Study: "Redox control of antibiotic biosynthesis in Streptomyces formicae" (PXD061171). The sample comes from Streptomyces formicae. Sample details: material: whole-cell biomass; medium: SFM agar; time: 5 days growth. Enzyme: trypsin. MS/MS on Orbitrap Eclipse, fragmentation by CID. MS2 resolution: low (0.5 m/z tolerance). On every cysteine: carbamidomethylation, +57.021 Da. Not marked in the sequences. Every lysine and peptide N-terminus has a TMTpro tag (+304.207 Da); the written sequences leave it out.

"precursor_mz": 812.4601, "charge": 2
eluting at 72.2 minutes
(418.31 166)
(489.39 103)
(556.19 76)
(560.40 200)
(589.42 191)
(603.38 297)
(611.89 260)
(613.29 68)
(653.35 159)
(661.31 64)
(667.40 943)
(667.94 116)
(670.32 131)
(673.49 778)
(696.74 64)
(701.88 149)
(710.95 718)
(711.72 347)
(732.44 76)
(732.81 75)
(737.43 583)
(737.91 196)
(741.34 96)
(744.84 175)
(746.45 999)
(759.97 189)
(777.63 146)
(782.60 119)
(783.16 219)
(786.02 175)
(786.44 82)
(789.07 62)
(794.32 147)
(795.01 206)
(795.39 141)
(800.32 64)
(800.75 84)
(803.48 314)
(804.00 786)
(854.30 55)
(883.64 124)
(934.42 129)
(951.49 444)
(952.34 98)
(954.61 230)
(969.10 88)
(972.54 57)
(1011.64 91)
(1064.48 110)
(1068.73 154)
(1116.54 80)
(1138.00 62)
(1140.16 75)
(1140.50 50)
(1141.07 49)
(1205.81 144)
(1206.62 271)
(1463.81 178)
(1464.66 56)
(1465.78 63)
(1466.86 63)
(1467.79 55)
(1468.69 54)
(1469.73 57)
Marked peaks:
* 556.19 = y5
* 613.29 = y6 +G
* 670.32 = y7 +G
* 741.34 = y8 +A
* 854.30 = y9 +L
* 951.49 = y10 +P
* 1064.48 = y11 +L
* 1206.62 = y13 +AA
* 418.31 = b1 +I
* 489.39 = b2 +A
* 560.40 = b3 +A
* 673.49 = b4 +L
* 883.64 = b6 +PL
* 954.61 = b7 +A
* 1011.64 = b8 +G
* 1068.73 = b9 +G
* 1205.81 = b10 +H
* 603.38 = b10++
* 667.40 = b11++ +Q
* 710.95 = b12++ +S
* 746.45 = b13++ +A
* 653.35 = y7-NH3
* 934.42 = y10-NH3
* 803.48 = parent-H2O++
* 952.34 = y10 M+1
Interpretation: IAALPLAGGHQSAN, 99%
Formula: C65[13C]7H119N19[15N]2O21
Calculated monoisotopic mass: 1622.9065 Da
Precursor error: -0.5 ppm
Explained intensity: 55%
Cleavages seen: 13 of 13
Source protein: Putative epimerase (KY5_4533, A0A291QCW8)
Position in protein: 336-349
Measured neutral mass: 1622.906 Da